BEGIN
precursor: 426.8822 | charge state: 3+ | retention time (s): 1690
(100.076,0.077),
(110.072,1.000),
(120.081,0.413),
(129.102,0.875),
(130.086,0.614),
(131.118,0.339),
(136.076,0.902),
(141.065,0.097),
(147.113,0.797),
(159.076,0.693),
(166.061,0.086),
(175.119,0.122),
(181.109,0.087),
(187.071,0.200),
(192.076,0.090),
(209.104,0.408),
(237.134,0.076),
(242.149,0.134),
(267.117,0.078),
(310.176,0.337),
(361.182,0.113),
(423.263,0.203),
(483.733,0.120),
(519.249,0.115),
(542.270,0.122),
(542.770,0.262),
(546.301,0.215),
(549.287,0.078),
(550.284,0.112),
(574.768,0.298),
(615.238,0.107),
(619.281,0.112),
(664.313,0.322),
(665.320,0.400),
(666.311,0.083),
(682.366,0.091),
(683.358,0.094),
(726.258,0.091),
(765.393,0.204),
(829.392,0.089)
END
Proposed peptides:
  LQAHM(+15.99)MQLYK (0.80)
  LQAHMM(+15.99)QLYK (0.20)
Localization is not certain.
Taxon: Helicobacter pylori | Precursor neutral mass: 1277.625 Da
Assignments (first sequence):
147.113  y1+
310.176  y2+
423.263  y3+
682.366  y5+
829.392  y6+
483.733  y7++
519.249  y8++
242.149  b2+
129.102  y1-H2O+
130.086  y1-NH3+
665.320  y5-NH3+
765.393  y6-CH4SO+
574.768  y9-NH3++
181.109  internal-AH-CO
209.104  internal-AH
110.072  imm H
136.076  imm Y

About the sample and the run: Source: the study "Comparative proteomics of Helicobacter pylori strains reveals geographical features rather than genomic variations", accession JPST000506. Recorded for this sample: organism: Helicobacter pylori. Protease for the digest: trypsin.